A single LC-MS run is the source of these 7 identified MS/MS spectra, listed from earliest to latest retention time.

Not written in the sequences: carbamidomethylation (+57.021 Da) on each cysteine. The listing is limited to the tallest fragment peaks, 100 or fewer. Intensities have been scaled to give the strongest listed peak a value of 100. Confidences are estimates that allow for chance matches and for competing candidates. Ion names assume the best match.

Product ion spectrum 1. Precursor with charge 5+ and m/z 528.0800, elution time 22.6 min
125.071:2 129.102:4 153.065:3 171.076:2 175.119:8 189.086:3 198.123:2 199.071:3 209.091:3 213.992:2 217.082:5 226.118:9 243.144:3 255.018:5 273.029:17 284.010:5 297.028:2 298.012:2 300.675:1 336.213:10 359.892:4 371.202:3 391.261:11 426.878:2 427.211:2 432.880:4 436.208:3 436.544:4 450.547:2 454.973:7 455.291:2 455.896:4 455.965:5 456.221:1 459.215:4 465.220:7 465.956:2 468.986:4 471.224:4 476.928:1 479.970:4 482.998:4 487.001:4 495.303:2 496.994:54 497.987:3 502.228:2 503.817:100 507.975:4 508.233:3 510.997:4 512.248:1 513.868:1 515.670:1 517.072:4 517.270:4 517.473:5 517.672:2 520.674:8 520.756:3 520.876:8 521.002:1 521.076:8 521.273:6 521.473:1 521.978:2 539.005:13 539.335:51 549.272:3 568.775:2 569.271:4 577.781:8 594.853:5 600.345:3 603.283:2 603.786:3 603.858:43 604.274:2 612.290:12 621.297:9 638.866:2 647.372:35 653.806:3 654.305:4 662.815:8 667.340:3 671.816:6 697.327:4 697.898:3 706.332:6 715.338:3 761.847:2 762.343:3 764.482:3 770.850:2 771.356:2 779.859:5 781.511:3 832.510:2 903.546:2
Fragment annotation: 175.119 = y1 +R | 781.511 = y6 | 391.261 = y6²⁺ | 455.291 = y7²⁺ +Q | 503.817 = y8²⁺ +P | 336.213 = y8³⁺ | 539.335 = y9²⁺ +A | 359.892 = y9³⁺ | 603.858 = y10²⁺ +E | 647.372 = y11²⁺ +S | 697.898 = y12²⁺ +T | 243.144 = b2 +NK | 371.202 = b3 +Q | 600.345 = b5 +KT | 300.675 = b5²⁺ | 520.756 = b10²⁺ | 549.272 = b11²⁺ +G | 577.781 = b12²⁺ +G | 621.297 = b13²⁺ +S | 671.816 = b14²⁺ +T | 715.338 = b15²⁺ +S | 779.859 = b16²⁺ +E | 764.482 = y6-NH3 | 495.303 = y8-NH3²⁺ | 594.853 = y10-H2O²⁺ | 638.866 = y11-NH3²⁺ | 226.118 = b2-NH3 | 512.248 = b10-NH3²⁺ | 568.775 = b12-H2O²⁺ | 569.271 = b12-NH3²⁺ | 612.290 = b13-H2O²⁺ | 662.815 = b14-H2O²⁺ | 706.332 = b15-H2O²⁺ | 770.850 = b16-H2O²⁺ | 171.076 = int ST-H2O | 189.086 = int ST | 199.071 = int SE-H2O | 217.082 = int SE | 771.356 = b16-H2O²⁺ 13C
Candidates: {"NKQKTPGNGDGGSTSEAPQPPRKKR isolated at M+1": 0.90}
Measured neutral mass: 2635.364 Da (M+1 peak)

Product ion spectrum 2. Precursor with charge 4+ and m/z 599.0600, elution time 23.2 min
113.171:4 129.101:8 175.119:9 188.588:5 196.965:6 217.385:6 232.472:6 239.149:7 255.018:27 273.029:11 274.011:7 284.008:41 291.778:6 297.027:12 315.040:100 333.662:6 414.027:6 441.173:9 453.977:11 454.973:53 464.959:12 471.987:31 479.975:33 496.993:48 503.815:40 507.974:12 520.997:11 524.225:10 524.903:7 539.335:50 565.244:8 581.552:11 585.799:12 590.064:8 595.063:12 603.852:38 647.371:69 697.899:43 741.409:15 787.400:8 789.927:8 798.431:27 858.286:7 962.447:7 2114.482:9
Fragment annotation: 175.119 = y1 +R | 503.815 = y8²⁺ | 539.335 = y9²⁺ +A | 603.852 = y10²⁺ +E | 647.371 = y11²⁺ +S | 697.899 = y12²⁺ +T | 741.409 = y13²⁺ +S | 798.431 = y15²⁺ +GG | 789.927 = y15-NH3²⁺ | 239.149 = b2-H2O | 333.662 = b7-NH3²⁺ | 441.173 = int PGNGD
Candidates: {"QKTPGNGDGGSTSEAPQPPRKKR": 0.90}
Measured neutral mass: 2392.211 Da

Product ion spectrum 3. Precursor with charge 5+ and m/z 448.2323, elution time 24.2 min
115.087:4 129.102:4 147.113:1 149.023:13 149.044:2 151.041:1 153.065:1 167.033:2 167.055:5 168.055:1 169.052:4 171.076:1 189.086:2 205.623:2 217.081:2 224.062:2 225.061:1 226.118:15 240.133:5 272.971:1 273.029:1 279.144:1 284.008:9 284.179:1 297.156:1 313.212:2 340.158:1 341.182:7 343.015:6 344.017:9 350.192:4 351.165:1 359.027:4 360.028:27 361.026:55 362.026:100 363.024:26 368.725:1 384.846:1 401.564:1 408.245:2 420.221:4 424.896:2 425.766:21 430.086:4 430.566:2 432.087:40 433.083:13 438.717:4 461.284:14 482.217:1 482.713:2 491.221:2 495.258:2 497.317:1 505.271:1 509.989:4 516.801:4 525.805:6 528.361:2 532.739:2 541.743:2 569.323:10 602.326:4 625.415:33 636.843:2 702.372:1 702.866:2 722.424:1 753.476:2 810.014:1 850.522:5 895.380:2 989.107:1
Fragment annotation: 147.113 = y1 +K | 528.361 = y4 +PRK | 625.415 = y5 +P | 313.212 = y5²⁺ | 753.476 = y6 +Q | 850.522 = y7 +P | 425.766 = y7²⁺ | 284.179 = y7³⁺ | 461.284 = y8²⁺ +A | 525.805 = y9²⁺ +E | 569.323 = y10²⁺ +S | 129.102 = y1-H2O | 368.725 = y6-NH3²⁺ | 516.801 = y9-H2O²⁺ | 240.133 = b2-NH3 | 341.182 = b3-NH3 | 495.258 = b5-NH3 | 895.380 = b10-NH3 | 491.221 = b11-H2O²⁺ | 541.743 = b12-H2O²⁺ | 297.156 = int APQ | 420.221 = int PQPP
Candidates: {"QKTPGNGDGGSTSEAPQPPRKK": 0.90}
Measured neutral mass: 2236.125 Da

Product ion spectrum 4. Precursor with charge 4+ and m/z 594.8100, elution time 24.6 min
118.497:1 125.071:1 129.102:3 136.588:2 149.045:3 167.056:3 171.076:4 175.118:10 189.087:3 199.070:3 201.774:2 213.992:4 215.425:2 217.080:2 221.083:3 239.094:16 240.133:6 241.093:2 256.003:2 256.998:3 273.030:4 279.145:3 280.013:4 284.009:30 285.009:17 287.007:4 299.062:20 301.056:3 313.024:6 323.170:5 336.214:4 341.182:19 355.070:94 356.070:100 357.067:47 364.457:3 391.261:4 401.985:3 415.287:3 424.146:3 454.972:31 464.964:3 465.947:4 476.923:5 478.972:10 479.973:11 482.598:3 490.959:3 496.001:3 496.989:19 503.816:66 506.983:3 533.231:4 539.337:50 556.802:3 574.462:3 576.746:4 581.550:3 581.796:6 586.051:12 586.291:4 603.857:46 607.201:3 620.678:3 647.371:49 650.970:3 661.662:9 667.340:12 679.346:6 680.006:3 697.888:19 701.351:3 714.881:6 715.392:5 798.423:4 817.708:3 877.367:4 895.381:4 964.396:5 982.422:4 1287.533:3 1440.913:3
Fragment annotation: 175.118 = y1 +R | 391.261 = y6²⁺ | 503.816 = y8²⁺ +PQ | 336.214 = y8³⁺ | 539.337 = y9²⁺ +A | 603.857 = y10²⁺ +E | 647.371 = y11²⁺ +S | 697.888 = y12²⁺ +T | 798.423 = y15²⁺ +GGS | 679.346 = y20³⁺ | 240.133 = b2 +[Gln->pyro-Glu]-QK | 341.182 = b3 +T | 895.381 = b10 | 982.422 = b11 +S | 323.170 = b3-H2O | 533.231 = b12-H2O²⁺ | 576.746 = b13-H2O²⁺
Candidates: {"[Gln->pyro-Glu]-QKTPGNGDGGSTSEAPQPPRKKR": 0.90}
Measured neutral mass: 2375.211 Da

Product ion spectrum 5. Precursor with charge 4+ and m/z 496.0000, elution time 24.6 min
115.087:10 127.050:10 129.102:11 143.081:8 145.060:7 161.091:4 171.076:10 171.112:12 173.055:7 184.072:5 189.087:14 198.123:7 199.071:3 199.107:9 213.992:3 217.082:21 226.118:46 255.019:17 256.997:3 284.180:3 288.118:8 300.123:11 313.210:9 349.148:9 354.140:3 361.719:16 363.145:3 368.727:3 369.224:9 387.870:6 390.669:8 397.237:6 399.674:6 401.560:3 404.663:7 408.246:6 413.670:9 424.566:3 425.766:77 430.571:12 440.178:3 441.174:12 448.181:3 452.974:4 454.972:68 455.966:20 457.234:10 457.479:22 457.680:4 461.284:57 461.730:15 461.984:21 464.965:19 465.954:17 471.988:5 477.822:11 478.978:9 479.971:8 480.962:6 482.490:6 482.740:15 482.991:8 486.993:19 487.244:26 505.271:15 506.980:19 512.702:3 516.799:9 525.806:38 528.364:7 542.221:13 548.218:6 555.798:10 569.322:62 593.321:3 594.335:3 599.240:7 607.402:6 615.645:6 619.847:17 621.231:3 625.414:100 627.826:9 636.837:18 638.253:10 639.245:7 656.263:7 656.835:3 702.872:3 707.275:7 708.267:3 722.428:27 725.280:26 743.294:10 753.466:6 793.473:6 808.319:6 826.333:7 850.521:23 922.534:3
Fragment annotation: 528.364 = y4 | 625.414 = y5 +P | 313.210 = y5²⁺ | 753.466 = y6 +Q | 850.521 = y7 +P | 425.766 = y7²⁺ | 284.180 = y7³⁺ | 461.284 = y8²⁺ +A | 525.806 = y9²⁺ +E | 569.322 = y10²⁺ +S | 619.847 = y11²⁺ +T | 199.107 = b2 +TP | 542.221 = b6 | 599.240 = b7 +G | 656.263 = b8 +G | 743.294 = b9 +S | 129.102 = y1-H2O | 368.727 = y6-NH3²⁺ | 516.799 = y9-H2O²⁺ | 638.253 = b8-H2O | 725.280 = b9-H2O | 826.333 = b10-H2O | 171.112 = a2 | 288.118 = int SEA | 441.174 = int PGNGD
Candidates: {"TPGNGDGGSTSEAPQPPRKK": 0.99}
Measured neutral mass: 1979.971 Da

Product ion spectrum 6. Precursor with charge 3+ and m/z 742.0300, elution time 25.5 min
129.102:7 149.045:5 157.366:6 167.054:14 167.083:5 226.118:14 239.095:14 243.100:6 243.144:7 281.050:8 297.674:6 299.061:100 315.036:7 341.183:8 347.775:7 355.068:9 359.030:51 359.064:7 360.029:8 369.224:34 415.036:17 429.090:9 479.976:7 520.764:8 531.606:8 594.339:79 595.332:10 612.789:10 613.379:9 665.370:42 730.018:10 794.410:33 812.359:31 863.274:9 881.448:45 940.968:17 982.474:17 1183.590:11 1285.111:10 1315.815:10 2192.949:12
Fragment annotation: 369.224 = y3 +PPR | 594.339 = y5 +PQ | 297.674 = y5²⁺ | 665.370 = y6 +A | 794.410 = y7 +E | 881.448 = y8 +S | 1183.590 = y12 | 812.359 = y17²⁺ | 243.144 = b2 +NK | 520.764 = b10²⁺ | 982.474 = y20-NH3²⁺ | 226.118 = b2-NH3 | 612.789 = b13-NH3²⁺
Candidates: {"NKQKTPGNGDGGSTSEAPQPPR isolated at M+1": 0.90}
Measured neutral mass: 2223.068 Da (M+1 peak)

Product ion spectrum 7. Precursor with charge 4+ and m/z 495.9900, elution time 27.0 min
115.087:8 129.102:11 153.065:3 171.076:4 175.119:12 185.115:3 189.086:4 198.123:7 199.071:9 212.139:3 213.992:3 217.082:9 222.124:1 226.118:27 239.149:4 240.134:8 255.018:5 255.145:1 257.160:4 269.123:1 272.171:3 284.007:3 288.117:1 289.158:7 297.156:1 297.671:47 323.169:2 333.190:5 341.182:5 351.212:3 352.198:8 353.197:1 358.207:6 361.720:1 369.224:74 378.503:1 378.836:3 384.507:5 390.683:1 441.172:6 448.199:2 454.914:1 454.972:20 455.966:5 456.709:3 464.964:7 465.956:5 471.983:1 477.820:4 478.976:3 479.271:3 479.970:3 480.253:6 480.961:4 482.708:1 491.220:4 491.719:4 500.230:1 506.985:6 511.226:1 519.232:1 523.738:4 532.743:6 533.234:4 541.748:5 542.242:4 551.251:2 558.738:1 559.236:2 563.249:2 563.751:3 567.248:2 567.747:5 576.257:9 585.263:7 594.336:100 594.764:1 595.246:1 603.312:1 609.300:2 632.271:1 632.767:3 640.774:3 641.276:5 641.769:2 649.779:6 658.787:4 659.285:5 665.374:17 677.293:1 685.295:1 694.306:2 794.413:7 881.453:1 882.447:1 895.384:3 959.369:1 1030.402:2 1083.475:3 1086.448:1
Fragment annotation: 175.119 = y1 +R | 272.171 = y2 +P | 369.224 = y3 +P | 185.115 = y3²⁺ | 594.336 = y5 +PQ | 297.671 = y5²⁺ | 665.374 = y6 +A | 333.190 = y6²⁺ | 794.413 = y7 +E | 881.453 = y8 +S | 257.160 = b2 +QK | 358.207 = b3 +T | 456.709 = b10²⁺ | 500.230 = b11²⁺ +S | 658.787 = b14²⁺ +TSE | 694.306 = b15²⁺ +A | 255.145 = y2-NH3 | 351.212 = y3-H2O | 352.198 = y3-NH3 | 479.271 = y4-H2O | 480.253 = y4-NH3 | 289.158 = y5-NH3²⁺ | 239.149 = b2-H2O | 240.134 = b2-NH3 | 341.182 = b3-NH3 | 609.300 = b6-NH3 | 390.683 = b8-H2O²⁺ | 895.384 = b10-NH3 | 448.199 = b10-NH3²⁺ | 491.220 = b11-H2O²⁺ | 491.719 = b11-NH3²⁺ | 1083.475 = b12-NH3 | 541.748 = b12-H2O²⁺ | 542.242 = b12-NH3²⁺ | 585.263 = b13-H2O²⁺ | 649.779 = b14-H2O²⁺ | 685.295 = b15-H2O²⁺ | 171.076 = int ST-H2O | 189.086 = int ST | 198.123 = int PQ-CO | 199.071 = int SE-H2O | 217.082 = int SE | 226.118 = int PQ | 269.123 = int PGN | 288.117 = int SEA | 297.156 = int APQ | 323.169 = int PQP | 441.172 = int PGNGD | 659.285 = b14²⁺ 13C
Candidates: {"QKTPGNGDGGSTSEAPQPPR": 0.99}
Measured neutral mass: 1979.931 Da

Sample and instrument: Sampled organism(s): Homo sapiens. Cleaved with trypsin. Fragmented by HCD.